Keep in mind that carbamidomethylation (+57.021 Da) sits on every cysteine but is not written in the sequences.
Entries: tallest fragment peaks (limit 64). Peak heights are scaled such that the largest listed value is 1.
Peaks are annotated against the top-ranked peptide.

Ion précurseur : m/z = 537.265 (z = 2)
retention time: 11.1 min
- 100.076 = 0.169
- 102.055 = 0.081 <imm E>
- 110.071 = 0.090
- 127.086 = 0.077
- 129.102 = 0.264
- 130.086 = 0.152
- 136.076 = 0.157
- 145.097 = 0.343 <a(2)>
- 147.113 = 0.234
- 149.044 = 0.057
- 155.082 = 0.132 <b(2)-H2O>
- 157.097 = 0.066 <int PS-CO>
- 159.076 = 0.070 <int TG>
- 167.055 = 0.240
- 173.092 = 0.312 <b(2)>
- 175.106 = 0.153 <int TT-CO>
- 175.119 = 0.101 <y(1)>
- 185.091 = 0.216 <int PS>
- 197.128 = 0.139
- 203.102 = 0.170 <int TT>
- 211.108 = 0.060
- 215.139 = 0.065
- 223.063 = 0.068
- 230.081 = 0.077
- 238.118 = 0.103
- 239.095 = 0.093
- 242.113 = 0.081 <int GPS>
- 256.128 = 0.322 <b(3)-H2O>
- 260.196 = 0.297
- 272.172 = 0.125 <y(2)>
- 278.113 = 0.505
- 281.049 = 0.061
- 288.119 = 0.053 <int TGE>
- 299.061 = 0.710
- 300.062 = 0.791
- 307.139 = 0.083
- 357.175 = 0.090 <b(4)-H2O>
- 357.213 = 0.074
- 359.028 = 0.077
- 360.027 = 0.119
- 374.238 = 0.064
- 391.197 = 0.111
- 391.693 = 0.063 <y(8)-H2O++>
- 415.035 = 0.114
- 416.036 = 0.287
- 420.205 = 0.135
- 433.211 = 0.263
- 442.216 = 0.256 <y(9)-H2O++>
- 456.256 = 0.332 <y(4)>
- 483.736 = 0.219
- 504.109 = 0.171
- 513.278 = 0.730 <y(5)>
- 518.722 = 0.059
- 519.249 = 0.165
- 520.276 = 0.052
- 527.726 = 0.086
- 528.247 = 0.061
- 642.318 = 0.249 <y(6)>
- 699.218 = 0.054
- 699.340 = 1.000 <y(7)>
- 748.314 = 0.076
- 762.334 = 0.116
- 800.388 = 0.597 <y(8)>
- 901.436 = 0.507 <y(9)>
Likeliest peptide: ATTTGEGPSPR
Conf.: confident, 99%
Runners-up: none close
Theoretical neutral mass: 1072.5149 Da | Backbone bonds with an ion: 8 of 10 | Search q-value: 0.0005 | From protein: Uncharacterized protein (AXG93_1027s1040, A0A176W2X5) | Protein's organism: Marchantia polymorpha | Order not shown by the fragments: A1-T2, P8-S9

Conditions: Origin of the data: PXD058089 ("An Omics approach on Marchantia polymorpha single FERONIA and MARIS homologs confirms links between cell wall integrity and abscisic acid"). Sample origin: Marchantia polymorpha. Conditions of this sample: run type: fraction series; material: thallus with rhizoids; pooled conditions: Tak-1, Tak-2, Mpfer-1, Mpmri-1; extract: strong cation exchange fractionation; fraction: SCX fraction 5. Digestion enzyme: trypsin. Instrument: Q Exactive Plus (fragmentation by HCD).